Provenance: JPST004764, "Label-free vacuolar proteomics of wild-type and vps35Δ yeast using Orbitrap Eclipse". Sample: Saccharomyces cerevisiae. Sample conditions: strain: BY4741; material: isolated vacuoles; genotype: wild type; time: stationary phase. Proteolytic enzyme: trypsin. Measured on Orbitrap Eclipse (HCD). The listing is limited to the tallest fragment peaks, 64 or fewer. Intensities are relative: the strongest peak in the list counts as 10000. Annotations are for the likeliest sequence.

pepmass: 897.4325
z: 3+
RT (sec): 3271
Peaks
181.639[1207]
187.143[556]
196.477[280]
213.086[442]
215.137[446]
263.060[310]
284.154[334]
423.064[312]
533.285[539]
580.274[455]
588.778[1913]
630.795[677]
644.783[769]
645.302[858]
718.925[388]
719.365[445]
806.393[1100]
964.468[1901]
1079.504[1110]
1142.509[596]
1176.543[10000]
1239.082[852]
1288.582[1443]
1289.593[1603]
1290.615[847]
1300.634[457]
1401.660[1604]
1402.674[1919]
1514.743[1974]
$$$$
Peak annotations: [(533.29, "y4"), (719.37, "y5"), (806.39, "y6"), (964.47, "y8"), (1079.50, "y9"), (1176.54, "y10"), (588.78, "y10++"), (215.14, "b2"), (1288.58, "b12"), (644.78, "b12++"), (1401.66, "b13"), (1514.74, "b14"), (580.27, "y10-NH3++"), (187.14, "a2"), (213.09, "internal PD"), (1289.59, "b12 iso1"), (1402.67, "b13 iso1")]
Best hit: ITSQASSAEHEFLIPDSASWQMVR (strong, 90%)
PTMs: none
Elemental formula: C117H180N32O39S
Precursor mass error: -1.8 ppm
Taxon: Saccharomyces cerevisiae
Precursor neutral mass: 2689.276 Da